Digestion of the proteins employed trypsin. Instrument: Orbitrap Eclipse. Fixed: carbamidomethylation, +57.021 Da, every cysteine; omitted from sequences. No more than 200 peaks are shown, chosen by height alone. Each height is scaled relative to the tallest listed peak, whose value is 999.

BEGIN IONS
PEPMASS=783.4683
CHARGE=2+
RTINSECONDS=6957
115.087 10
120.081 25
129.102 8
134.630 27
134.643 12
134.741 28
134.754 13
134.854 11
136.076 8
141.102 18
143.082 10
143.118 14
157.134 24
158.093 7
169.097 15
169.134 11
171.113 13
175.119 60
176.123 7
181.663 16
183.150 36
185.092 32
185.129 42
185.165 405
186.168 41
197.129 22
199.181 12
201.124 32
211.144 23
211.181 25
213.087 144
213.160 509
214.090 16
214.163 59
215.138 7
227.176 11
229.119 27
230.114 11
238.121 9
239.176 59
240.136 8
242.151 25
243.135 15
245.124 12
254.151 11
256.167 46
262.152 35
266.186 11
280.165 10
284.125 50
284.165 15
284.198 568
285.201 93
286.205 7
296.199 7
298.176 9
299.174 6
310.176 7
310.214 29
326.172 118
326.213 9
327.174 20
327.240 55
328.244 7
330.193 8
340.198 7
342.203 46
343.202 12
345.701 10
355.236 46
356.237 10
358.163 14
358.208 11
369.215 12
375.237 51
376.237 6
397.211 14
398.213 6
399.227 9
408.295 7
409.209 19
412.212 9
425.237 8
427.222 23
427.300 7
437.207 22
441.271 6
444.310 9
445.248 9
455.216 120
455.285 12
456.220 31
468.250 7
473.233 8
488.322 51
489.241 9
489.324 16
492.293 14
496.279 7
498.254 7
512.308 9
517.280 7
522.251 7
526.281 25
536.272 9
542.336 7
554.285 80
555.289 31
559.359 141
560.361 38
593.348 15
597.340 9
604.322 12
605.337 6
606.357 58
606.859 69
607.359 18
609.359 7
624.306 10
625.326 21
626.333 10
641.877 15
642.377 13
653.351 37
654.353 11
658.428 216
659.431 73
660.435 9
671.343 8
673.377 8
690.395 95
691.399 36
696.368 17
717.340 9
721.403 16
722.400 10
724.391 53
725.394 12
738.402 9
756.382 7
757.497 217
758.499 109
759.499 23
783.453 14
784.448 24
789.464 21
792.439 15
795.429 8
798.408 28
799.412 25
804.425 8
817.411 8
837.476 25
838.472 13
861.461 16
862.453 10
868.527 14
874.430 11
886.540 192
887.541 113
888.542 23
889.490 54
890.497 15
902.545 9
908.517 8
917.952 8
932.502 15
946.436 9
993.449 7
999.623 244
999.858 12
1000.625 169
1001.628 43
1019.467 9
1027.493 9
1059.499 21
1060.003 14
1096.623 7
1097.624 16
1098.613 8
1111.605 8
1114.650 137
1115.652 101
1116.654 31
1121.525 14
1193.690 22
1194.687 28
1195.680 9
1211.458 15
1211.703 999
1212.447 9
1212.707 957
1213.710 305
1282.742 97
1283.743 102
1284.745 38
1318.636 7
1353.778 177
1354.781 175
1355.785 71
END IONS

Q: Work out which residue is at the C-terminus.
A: R, arginine.

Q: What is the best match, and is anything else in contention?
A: VLAAPDLEVVALLSR, high

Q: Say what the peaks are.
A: [(175.119, "y1 +R"), (262.152, "y2 +S"), (375.237, "y3 +L"), (488.322, "y4 +L"), (559.359, "y5 +A"), (658.428, "y6 +V"), (757.497, "y7 +V"), (886.540, "y8 +E"), (999.623, "y9 +L"), (1114.650, "y10 +D"), (1211.703, "y11 +P"), (606.357, "y11++"), (1282.742, "y12 +A"), (641.877, "y12++"), (1353.778, "y13 +A"), (213.160, "b2 +VL"), (284.198, "b3 +A"), (355.236, "b4 +A"), (908.517, "b9"), (158.093, "y1-NH3"), (245.124, "y2-NH3"), (358.208, "y3-NH3"), (542.336, "y5-NH3"), (868.527, "y8-H2O"), (1097.624, "y10-NH3"), (1193.690, "y11-H2O"), (1194.687, "y11-NH3"), (266.186, "b3-H2O"), (185.165, "a2"), (327.240, "a4"), (115.087, "internal AA-CO"), (141.102, "internal AP-CO"), (143.082, "internal AA"), (143.118, "internal VA-CO"), (157.134, "internal LA-CO"), (169.097, "internal AP"), (171.113, "internal VA"), (185.092, "internal PD-CO"), (185.129, "internal LA"), (199.181, "internal LL-CO"), (201.124, "internal LS"), (213.087, "internal PD"), (215.138, "internal LE-CO"), (227.176, "internal LL"), (240.136, "internal AAP"), (243.135, "internal LE"), (256.167, "internal LAA"), (284.125, "internal APD"), (326.172, "internal PDL"), (358.163, "internal DLE"), (397.211, "internal APDL"), (399.227, "internal EVVA"), (441.271, "internal LEVV"), (455.216, "internal PDLE"), (554.285, "internal PDLEV"), (653.351, "internal PDLEVV"), (176.123, "y1 iso1"), (186.168, "a2 iso1"), (214.090, "internal PD iso1"), (214.163, "b2 iso1"), (285.201, "b3 iso1"), (286.205, "b3 iso2"), (327.174, "internal PDL iso1"), (328.244, "a4 iso1"), (356.237, "b4 iso1"), (376.237, "y3 iso1"), (398.213, "internal APDL iso1"), (456.220, "internal PDLE iso1"), (489.324, "y4 iso1"), (555.289, "internal PDLEV iso1"), (560.361, "y5 iso1"), (606.859, "y11++ iso1"), (607.359, "y11++ iso2"), (642.377, "y12++ iso1"), (654.353, "internal PDLEVV iso1"), (659.431, "y6 iso1"), (660.435, "y6 iso2"), (758.499, "y7 iso1"), (759.499, "y7 iso2"), (887.541, "y8 iso1"), (888.542, "y8 iso2"), (1000.625, "y9 iso1"), (1001.628, "y9 iso2"), (1115.652, "y10 iso1"), (1116.654, "y10 iso2"), (1195.680, "y11-NH3 iso1"), (1212.707, "y11 iso1"), (1213.710, "y11 iso2"), (1283.743, "y12 iso1"), (1284.745, "y12 iso2"), (1354.781, "y13 iso1"), (1355.785, "y13 iso2")]
Probably mixed in: LDLLLTVPLDYYK, 2+, precursor 783.45. Ions: b2 229.119, y2 310.176, b3 342.203, b4 455.285, y6 798.408, y9 1111.605